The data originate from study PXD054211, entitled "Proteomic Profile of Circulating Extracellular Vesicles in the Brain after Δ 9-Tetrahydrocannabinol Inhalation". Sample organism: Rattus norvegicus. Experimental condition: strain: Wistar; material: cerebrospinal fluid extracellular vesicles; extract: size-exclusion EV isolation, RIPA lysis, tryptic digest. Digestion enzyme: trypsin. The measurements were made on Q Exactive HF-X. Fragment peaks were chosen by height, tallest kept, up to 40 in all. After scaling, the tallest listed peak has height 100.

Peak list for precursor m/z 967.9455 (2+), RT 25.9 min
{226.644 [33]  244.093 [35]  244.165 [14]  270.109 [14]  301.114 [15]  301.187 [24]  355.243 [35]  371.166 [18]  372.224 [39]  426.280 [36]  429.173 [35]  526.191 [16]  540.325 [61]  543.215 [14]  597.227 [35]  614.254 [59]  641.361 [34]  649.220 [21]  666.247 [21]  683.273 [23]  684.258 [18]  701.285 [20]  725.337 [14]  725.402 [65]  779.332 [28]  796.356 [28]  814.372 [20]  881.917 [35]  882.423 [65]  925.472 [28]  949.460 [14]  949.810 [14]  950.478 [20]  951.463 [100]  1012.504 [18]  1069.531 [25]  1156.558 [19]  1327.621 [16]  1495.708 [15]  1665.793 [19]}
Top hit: DGPP(+15.99)GPAGNSGSP(+15.99)GNP(+15.99)GVAGPK
Est. probability: 70%
Also possible: none found
Precursor neutral mass: 1933.876 Da
Fragment matches: 244.17 (y2+); 270.11 (b3+); 301.19 (y3+); 372.22 (y4+); 641.36 (y7+); 779.33 (b9+); 881.92 (y20++); 882.42 (y20++ 13C); 925.47 (y10+); 1012.50 (y11+); 1069.53 (y12+); 1156.56 (y13+); 1327.62 (y15+); 1495.71 (y17+); 1665.79 (y19+)